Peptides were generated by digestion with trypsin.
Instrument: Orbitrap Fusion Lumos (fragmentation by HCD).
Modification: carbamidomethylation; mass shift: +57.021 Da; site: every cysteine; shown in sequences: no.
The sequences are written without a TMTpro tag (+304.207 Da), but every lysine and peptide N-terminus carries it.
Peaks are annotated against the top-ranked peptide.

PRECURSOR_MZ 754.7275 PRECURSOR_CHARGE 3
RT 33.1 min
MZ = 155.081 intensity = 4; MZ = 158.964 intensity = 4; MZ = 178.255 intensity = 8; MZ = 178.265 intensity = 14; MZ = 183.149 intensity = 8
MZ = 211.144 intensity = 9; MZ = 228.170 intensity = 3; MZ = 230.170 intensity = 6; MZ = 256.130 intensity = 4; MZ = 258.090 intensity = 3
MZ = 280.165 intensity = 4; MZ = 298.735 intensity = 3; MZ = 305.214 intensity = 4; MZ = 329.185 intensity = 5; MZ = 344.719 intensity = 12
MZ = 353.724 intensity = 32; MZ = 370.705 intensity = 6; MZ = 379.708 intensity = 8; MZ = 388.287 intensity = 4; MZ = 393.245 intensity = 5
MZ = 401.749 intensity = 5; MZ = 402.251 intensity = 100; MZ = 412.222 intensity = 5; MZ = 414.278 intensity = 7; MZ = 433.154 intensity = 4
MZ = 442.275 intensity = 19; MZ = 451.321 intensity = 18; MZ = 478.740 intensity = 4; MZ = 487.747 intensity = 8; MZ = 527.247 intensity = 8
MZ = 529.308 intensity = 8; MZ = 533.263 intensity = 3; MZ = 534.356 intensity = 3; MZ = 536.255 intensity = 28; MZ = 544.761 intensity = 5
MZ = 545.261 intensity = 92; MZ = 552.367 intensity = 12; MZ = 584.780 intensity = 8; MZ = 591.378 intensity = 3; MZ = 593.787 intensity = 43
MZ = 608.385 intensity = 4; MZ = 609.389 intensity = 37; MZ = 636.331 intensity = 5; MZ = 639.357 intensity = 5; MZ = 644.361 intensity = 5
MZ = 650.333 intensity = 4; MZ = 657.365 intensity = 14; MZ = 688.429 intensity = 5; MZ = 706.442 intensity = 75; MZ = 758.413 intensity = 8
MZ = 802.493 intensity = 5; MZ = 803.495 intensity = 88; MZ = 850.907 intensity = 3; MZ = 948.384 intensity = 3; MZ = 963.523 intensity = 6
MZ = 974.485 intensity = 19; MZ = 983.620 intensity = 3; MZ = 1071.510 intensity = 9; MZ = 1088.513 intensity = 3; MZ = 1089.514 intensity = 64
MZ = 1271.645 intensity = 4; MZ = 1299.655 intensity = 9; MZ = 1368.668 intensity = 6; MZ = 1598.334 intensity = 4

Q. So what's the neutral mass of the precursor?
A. It is 2261.161 Da, since (m/z − 1.00728) × 3 gives that value.

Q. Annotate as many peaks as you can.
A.
451.321  y1+
552.367  y2+
609.389  y3+
706.442  y4+
353.724  y4++
803.495  y5+
402.251  y5++
963.523  y6+
442.275  b1+
529.308  b2+
657.365  b3+
329.185  b3++
758.413  b4+
379.708  b4++
974.485  b6+
487.747  b6++
1089.514  b7+
545.261  b7++
593.787  b8++
1299.655  b9+
650.333  b9++
534.356  y2-H2O+
591.378  y3-H2O+
688.429  y4-H2O+
344.719  y4-H2O++
393.245  y5-H2O++
636.331  y9-NH3++
639.357  b3-H2O+
370.705  b4-H2O++
478.740  b6-H2O++
1071.510  b7-H2O+
536.255  b7-H2O++
584.780  b8-H2O++
414.278  a1+
155.081  internal PG
183.149  internal PL-CO
211.144  internal PL
256.130  internal PGT
258.090  internal CP
433.154  internal TTDD
305.214  cleaved tag

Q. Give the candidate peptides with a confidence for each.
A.
1. HSQTTDDPLCPPGTK (very high, 99%)